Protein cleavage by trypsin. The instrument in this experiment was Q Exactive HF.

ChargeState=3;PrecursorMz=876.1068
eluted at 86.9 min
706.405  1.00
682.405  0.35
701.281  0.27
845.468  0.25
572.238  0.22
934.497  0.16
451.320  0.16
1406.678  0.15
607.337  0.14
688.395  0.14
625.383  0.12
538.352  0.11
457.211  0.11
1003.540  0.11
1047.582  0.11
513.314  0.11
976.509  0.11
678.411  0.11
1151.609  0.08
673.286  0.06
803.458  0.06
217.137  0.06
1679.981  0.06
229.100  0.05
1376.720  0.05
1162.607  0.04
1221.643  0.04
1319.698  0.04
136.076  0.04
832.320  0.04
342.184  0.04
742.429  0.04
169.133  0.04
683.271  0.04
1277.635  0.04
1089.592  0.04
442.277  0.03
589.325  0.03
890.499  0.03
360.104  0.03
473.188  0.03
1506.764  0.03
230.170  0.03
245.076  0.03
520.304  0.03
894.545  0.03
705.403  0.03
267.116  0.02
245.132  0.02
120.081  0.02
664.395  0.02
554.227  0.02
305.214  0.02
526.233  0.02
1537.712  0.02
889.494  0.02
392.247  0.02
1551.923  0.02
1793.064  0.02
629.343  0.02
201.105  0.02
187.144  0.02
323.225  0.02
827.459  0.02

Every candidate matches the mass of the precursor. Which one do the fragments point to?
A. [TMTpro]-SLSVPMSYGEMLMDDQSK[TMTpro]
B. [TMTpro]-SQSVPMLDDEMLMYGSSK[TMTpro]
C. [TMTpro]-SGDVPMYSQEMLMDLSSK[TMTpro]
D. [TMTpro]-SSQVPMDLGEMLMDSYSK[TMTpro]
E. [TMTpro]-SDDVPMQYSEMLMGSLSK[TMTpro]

Option B: [TMTpro]-SQSVPMLDDEMLMYGSSK[TMTpro]. How many b and y ions match? 3 for A, 18 for B, 4 for C, 8 for D and 4 for E.

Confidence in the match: high, 99%
Peaks accounted for:
y1 451.320
y2 538.352
y3 625.383
y4 682.405
y5 845.468
y6 976.509
y7 1089.592
b1 392.247
b2 520.304
b3 607.337
b4 706.405
b5 803.458
b6 934.497
b7 1047.582
b8 1162.607
b9 1277.635
b10 1406.678
b11 1537.712
y4-H2O 664.395
y5-H2O 827.459
b3-H2O 589.325
b4-H2O 688.395
a4 678.411
internal PM-CO 201.105
internal ML-CO 217.137
internal PM 229.100
internal DE 245.076
internal ML 245.132
internal PML 342.184
internal DDE 360.104
internal PMLD 457.211
internal LDDE 473.188
internal PMLDD 572.238
internal PMLDDE 701.281
immonium Y 136.076
cleaved tag 305.214